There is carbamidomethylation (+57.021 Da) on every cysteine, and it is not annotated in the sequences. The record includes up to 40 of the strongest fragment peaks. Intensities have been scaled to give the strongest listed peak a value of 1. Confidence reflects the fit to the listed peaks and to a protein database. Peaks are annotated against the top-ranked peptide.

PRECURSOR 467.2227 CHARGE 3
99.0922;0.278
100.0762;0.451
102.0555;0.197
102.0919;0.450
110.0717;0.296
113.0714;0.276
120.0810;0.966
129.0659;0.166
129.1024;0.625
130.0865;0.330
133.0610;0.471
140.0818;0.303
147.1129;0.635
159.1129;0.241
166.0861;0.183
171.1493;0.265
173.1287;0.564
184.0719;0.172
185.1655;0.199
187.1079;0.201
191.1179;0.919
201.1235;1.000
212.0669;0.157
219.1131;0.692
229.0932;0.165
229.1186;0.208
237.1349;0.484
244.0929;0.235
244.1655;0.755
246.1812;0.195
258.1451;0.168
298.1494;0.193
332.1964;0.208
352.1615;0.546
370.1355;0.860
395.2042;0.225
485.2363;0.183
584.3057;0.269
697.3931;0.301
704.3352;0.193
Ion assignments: 102.06 E immonium | 110.07 H immonium | 129.10 y1-H2O | 130.09 y1-NH3 | 147.11 y1 | 244.09 b2 | 244.17 y2
Best match: DQTSVEMHDIPK (fairly confident)
Calculated monoisotopic mass: 1398.6449 Da
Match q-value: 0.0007
Source protein: Amiloride-sensitive sodium channel (del-6, Q8MPW0)
Position in protein: 7-18
Observed mass: 1398.646 Da

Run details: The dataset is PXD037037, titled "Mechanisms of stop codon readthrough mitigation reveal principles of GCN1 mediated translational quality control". Species in the dataset: Caenorhabditis elegans and Homo sapiens. Protein cleavage by trypsin. The peptide ions were fragmented by HCD; the mass spectrometer was Q Exactive HF.